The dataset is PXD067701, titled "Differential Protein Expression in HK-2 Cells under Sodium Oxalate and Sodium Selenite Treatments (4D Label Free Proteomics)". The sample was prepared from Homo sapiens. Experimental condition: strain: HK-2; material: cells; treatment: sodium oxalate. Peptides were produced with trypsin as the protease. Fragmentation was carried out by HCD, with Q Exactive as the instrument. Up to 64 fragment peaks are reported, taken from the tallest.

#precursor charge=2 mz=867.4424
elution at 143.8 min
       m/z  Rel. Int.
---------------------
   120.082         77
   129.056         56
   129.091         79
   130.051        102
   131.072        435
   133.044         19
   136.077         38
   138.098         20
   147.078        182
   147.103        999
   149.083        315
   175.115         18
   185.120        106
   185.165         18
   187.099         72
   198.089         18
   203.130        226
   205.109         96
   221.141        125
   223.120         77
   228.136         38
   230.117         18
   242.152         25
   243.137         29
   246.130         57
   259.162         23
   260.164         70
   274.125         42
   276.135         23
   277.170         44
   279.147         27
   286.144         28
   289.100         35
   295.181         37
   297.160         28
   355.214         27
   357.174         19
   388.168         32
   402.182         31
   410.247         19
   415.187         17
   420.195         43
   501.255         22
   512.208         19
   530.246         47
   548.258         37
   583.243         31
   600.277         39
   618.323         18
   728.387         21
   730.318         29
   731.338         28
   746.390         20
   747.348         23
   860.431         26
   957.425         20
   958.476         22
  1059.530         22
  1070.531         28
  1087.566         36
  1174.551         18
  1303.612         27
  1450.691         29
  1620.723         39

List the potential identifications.
1) GDLENAFLNLVQC[+57.0215]IQ	0.99

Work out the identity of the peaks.
Imm-F	120.082
y1-NH3+	130.051
Imm-C(cam)	133.044
y1+	147.078
y2-H2O+	242.152
y2-NH3+	243.137
y2+	260.164
b3+	286.144
y3-H2O+	402.182
b4+	415.187
y3+	420.195
b5-NH3+	512.208
y4-H2O+	530.246
y4+	548.258
b6-NH3+	583.243
b7-NH3+	730.318
b8+	860.431
b10-NH3+	1070.531

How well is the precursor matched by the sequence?
Since the calculated m/z is 867.4300, the error works out to +14.3 ppm.

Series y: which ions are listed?
y1, y2, y3 and y4.